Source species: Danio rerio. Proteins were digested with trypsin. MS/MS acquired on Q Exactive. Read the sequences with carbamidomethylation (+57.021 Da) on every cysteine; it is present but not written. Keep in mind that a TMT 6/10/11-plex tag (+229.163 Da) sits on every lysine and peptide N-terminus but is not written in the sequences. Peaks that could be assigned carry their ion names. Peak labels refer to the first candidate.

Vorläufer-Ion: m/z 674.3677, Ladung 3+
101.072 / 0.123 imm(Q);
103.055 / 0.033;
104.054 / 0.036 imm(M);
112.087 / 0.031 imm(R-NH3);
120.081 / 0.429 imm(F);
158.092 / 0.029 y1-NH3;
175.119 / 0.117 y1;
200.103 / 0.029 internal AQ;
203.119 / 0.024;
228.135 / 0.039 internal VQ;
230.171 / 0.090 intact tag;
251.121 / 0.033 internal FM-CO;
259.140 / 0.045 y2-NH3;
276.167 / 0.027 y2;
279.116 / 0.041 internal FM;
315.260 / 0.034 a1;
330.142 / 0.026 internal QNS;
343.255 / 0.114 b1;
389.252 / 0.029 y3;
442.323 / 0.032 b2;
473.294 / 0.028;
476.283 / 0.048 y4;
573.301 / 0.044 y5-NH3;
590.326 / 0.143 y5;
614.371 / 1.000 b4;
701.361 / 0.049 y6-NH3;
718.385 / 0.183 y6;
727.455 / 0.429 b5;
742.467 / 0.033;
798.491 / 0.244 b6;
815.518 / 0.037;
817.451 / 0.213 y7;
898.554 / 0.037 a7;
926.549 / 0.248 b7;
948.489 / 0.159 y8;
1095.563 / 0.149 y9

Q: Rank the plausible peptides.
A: IVGDLAQFMVQNSLTR
Reliability: high

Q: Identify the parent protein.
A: Pyruvate carboxylase (pcxa, A0A0R4IFJ4), residues 915 to 930.

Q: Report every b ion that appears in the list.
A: b1, b2, b4, b5, b6 and b7.

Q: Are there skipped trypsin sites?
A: No missed cleavages.